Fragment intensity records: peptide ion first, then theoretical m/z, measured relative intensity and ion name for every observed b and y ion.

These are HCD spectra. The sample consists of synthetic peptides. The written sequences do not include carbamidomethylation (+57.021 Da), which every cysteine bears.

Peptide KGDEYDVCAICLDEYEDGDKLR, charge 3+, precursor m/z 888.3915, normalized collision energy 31
175.119, 200 "y1"; 186.124, 30 "b2";
208.653, 10 "y3(2+)"; 288.203, 100 "y2";
294.677, 90 "y5(2+)"; 301.151, 80 "b3";
352.190, 50 "y6(2+)"; 354.645, 20 "b6(2+)";
404.180, 80 "b7(2+)"; 416.298, 470 "y3";
416.712, 50 "y7(2+)"; 430.193, 80 "b4";
484.195, 100 "b8(2+)"; 498.243, 170 "y8(2+)";
519.714, 160 "b9(2+)"; 531.325, 40 "y4";
562.765, 140 "y9(2+)"; 576.255, 70 "b10(2+)";
588.346, 700 "y5"; 593.257, 130 "b5";
620.278, 150 "y10(2+)"; 656.271, 50 "b11(2+)";
676.820, 110 "y11(2+)"; 703.373, 470 "y6";
708.284, 360 "b6"; 756.835, 200 "y12(2+)";
807.352, 550 "b7"; 813.377, 70 "y13(2+)";
832.416, 640 "y7"; 848.896, 40 "y14(2+)";
928.911, 80 "y15(2+)"; 967.383, 340 "b8";
978.445, 70 "y16(2+)"; 995.479, 640 "y8";
1035.959, 20 "y17(2+)"; 1038.420, 1000 "b9";
1117.491, 30 "y18(2+)"; 1124.522, 440 "y9";
1151.504, 720 "b10"; 1182.012, 10 "y19(2+)";
1239.549, 800 "y10"; 1268.036, 20 "y21(2+)";
1311.534, 160 "b11"; 1352.633, 390 "y11";
1424.618, 40 "b12"; 1512.663, 380 "y12";
1539.645, 50 "b13"; 1625.748, 60 "y13";
1668.688, 50 "b14"; 1696.785, 20 "y14";
1856.815, 20 "y15"

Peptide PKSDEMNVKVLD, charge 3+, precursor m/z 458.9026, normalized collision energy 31
134.045, 1000 "y1"; 157.097, 20 "b3(2+)";
214.611, 180 "b4(2+)"; 226.155, 390 "b2";
247.129, 290 "y2"; 279.132, 60 "b5(2+)";
287.184, 40 "y5(2+)"; 313.187, 50 "b3";
344.205, 40 "y6(2+)"; 344.652, 100 "b6(2+)";
346.197, 40 "y3"; 401.674, 110 "b7(2+)";
428.214, 220 "b4"; 451.208, 40 "b8(2+)";
474.292, 650 "y4"; 515.255, 180 "b9(2+)";
557.257, 380 "b5"; 564.790, 370 "b10(2+)";
573.361, 390 "y5"; 621.332, 100 "b11(2+)";
639.324, 20 "y11(2+)"; 687.404, 360 "y6";
688.297, 170 "b6"; 802.340, 190 "b7";
818.444, 40 "y7"; 901.408, 320 "b8";
1029.503, 30 "b9"

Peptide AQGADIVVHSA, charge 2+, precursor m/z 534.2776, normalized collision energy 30
177.087, 40 "y2"; 200.103, 860 "b2";
257.124, 270 "b3"; 314.146, 590 "y3";
328.162, 40 "b4"; 413.214, 290 "y4";
443.188, 30 "b5"; 489.754, 180 "b10(2+)";
498.759, 60 "y10(2+)"; 512.283, 290 "y5";
625.367, 120 "y6"; 740.394, 220 "y7";
811.431, 110 "y8"; 868.452, 1000 "y9";
891.468, 20 "b9"

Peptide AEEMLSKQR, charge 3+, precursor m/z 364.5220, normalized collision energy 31
175.119, 410 "y1"; 201.087, 130 "b2";
259.656, 110 "y4(2+)"; 303.178, 230 "y2";
316.198, 140 "y5(2+)"; 381.718, 100 "y6(2+)";
431.272, 240 "y3"; 518.305, 1000 "y4";
631.389, 580 "y5"; 762.429, 200 "y6";
891.472, 30 "y7"

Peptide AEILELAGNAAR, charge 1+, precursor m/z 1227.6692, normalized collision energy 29
175.119, 560 "y1"; 246.156, 120 "y2";
314.171, 140 "b3"; 317.193, 160 "y3";
427.255, 210 "b4"; 488.258, 170 "y5";
556.298, 420 "b5"; 559.295, 80 "y6";
669.382, 290 "b6"; 672.379, 1000 "y7";
740.419, 220 "b7"; 797.440, 100 "b8";
982.520, 320 "b10"; 1027.589, 960 "y10";
1053.557, 90 "b11"

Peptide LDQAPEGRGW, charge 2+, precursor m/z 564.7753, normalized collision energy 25
229.118, 70 "b2"; 351.172, 120 "y6(2+)";
357.177, 300 "b3"; 428.214, 240 "b4";
450.720, 80 "y8(2+)"; 475.241, 60 "y4";
508.233, 20 "y9(2+)"; 604.284, 30 "y5";
701.337, 1000 "y6"; 772.374, 220 "y7";
900.432, 50 "y8"; 1015.459, 40 "y9"

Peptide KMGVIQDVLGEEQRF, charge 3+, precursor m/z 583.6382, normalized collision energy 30
166.086, 80 "y1"; 260.143, 30 "b2";
322.187, 50 "y2"; 329.191, 20 "b6(2+)";
383.180, 20 "y6(2+)"; 386.705, 100 "b7(2+)";
416.233, 80 "b4"; 436.239, 20 "b8(2+)";
439.722, 90 "y7(2+)"; 450.246, 130 "y3";
529.317, 140 "b5"; 579.289, 190 "y4";
657.375, 60 "b6"; 708.331, 130 "y5";
765.353, 1000 "y6"; 772.402, 490 "b7";
792.414, 20 "b14(2+)"; 871.471, 430 "b8";
878.437, 440 "y7"; 977.505, 10 "y8";
984.555, 50 "b9"; 1041.576, 20 "b10";
1092.532, 20 "y9"

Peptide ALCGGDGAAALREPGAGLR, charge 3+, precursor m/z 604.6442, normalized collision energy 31
175.119, 60 "y1"; 185.128, 120 "b2";
345.159, 60 "b3"; 428.243, 10 "y8(2+)";
484.785, 20 "y9(2+)"; 520.304, 60 "y10(2+)";
555.823, 110 "y11(2+)"; 570.336, 80 "y6";
591.341, 70 "y12(2+)"; 619.852, 520 "y13(2+)";
677.365, 240 "y14(2+)"; 699.378, 20 "y7";
705.876, 390 "y15(2+)"; 734.387, 1000 "y16(2+)";
814.402, 770 "y17(2+)"

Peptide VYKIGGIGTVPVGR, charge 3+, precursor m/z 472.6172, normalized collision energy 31
175.119, 60 "y1"; 214.634, 260 "y4(2+)";
232.140, 50 "y2"; 263.139, 30 "b2";
264.169, 20 "y5(2+)"; 331.209, 80 "y3";
428.262, 1000 "y4"; 504.318, 20 "b4";
527.330, 80 "y5"; 577.356, 50 "y12(2+)";
618.361, 30 "b6"; 628.378, 40 "y6";
658.888, 20 "y13(2+)"; 685.399, 70 "y7";
731.445, 20 "b7"; 788.466, 20 "b8";
889.514, 50 "b9"; 912.526, 30 "y10";
1025.610, 20 "y11"

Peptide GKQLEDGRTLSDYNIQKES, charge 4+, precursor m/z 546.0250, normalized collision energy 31
106.050, 190 "y1"; 186.124, 200 "b2";
235.092, 20 "y2"; 246.127, 10 "y4(2+)";
278.658, 10 "b5(2+)"; 302.669, 70 "y5(2+)";
314.182, 90 "b3"; 359.690, 20 "y6(2+)";
363.187, 250 "y3"; 427.266, 70 "b4";
434.221, 10 "b12(3+)"; 442.733, 20 "b8(2+)";
491.246, 320 "y4"; 493.257, 60 "b9(2+)";
549.799, 90 "b10(2+)"; 556.309, 30 "b5";
593.315, 60 "b11(2+)"; 604.330, 160 "y5";
650.828, 1000 "b12(2+)"; 671.336, 50 "b6";
692.683, 20 "b18(3+)"; 718.373, 200 "y6";
732.360, 220 "b13(2+)"; 789.381, 280 "b14(2+)";
845.923, 50 "b15(2+)"; 909.953, 20 "b16(2+)";
1300.649, 20 "b12"

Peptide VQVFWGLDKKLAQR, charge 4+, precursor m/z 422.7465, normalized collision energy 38
175.119, 480 "y1"; 228.134, 720 "b2";
303.178, 150 "y2"; 308.200, 60 "y5(2+)";
327.203, 160 "b3"; 372.248, 300 "y6(2+)";
374.215, 600 "y3"; 429.761, 150 "y7(2+)";
486.303, 90 "y8(2+)"; 487.299, 1000 "y4";
514.814, 520 "y9(2+)"; 607.854, 250 "y10(2+)";
615.394, 740 "y5"; 681.388, 80 "y11(2+)";
743.489, 250 "y6"; 858.516, 240 "y7";
971.600, 40 "y8"; 1028.621, 200 "y9";
1214.700, 10 "y10"